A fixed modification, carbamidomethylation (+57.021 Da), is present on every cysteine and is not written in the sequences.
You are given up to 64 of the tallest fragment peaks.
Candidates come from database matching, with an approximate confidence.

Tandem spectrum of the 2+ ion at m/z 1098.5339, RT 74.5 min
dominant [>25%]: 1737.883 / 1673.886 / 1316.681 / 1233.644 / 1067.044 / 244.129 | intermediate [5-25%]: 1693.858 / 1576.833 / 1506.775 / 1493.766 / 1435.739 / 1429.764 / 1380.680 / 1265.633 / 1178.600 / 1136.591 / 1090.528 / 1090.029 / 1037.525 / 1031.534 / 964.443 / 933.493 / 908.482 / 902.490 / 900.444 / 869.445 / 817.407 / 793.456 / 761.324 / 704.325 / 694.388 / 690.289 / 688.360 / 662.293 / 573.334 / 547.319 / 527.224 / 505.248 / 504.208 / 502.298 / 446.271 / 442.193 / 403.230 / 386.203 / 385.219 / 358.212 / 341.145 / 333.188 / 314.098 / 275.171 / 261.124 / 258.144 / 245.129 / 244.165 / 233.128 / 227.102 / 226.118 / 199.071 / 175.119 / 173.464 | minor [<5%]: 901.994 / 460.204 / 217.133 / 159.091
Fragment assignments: 275.17 is y2+ | 403.23 is y3+ | 502.30 is y4+ | 573.33 is y5+ | 688.36 is y6+ | 902.49 is y8+ | 1031.53 is y9+ | 1178.60 is y10+ | 1265.63 is y11+ | 1435.74 is y13+ | 1506.78 is y14+ | 261.12 is b2+ | 504.21 is b4+ | 690.29 is b5+ | 761.32 is b6+ | 258.14 is y2-NH3+ | 385.22 is y3-H2O+ | 386.20 is y3-NH3+ | 233.13 is a2+ | 662.29 is a5+ | 341.15 is int(PEN) | 527.22 is int(PENW) | 159.09 is Imm-W
Candidates:
* YPENWAGLSFETLDAVQQK: very high
Bonds covered: 13 of 18
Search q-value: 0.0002
Neutral mass: 2195.053 Da
Residues the ladder does not order: Y1-P2, E3-N4, G7-L8, T12-L13, Q18-K19

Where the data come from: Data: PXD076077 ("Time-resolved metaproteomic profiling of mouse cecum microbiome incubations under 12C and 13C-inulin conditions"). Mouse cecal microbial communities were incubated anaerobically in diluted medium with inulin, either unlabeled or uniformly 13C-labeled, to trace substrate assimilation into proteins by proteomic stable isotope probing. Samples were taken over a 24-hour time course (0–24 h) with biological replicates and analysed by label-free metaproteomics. Protein cleavage by trypsin. Spectra were recorded on Orbitrap Fusion using HCD fragmentation.